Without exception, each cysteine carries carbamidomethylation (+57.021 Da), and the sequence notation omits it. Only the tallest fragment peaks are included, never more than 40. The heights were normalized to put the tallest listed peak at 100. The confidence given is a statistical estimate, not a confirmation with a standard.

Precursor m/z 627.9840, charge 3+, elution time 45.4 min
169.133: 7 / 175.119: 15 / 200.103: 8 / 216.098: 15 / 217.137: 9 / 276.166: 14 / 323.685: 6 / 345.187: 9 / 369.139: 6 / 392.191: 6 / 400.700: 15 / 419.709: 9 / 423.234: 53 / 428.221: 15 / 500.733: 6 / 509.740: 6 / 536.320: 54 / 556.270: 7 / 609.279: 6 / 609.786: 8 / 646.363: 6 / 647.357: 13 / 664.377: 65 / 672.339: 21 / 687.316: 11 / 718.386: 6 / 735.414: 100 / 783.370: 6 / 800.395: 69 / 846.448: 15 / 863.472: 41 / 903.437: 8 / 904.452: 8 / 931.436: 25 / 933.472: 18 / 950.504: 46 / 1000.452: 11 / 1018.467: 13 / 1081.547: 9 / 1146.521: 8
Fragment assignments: y1 (175.119) | y2 (276.166) | y3 (423.234) | y4 (536.320) | y5 (664.377) | y6 (735.414) | y7 (863.472) | y8 (950.504) | y9 (1081.547) | y5-H2O (646.363) | y5-H2O²⁺ (323.685) | y6-NH3 (718.386) | y7-NH3 (846.448) | y8-NH3 (933.472) | b6-H2O (783.370) | b6-H2O²⁺ (392.191) | int. QA (200.103) | int. SQ (216.098)
Top candidate: (+42.01)-LMKEEQMSQAQLFTR (confidence 90%)
Modifications: acetylation on the N-terminus; Elemental formula: C80H132N22O26S2; Intensity explained: 62%; Bonds covered: 9 of 14; Taxon: Homo sapiens; Neutral mass: 1880.930 Da; Order not shown by the fragments: L1-Q6

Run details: Sample species: Homo sapiens. Enzyme used for proteolysis: trypsin. Fragmented using HCD.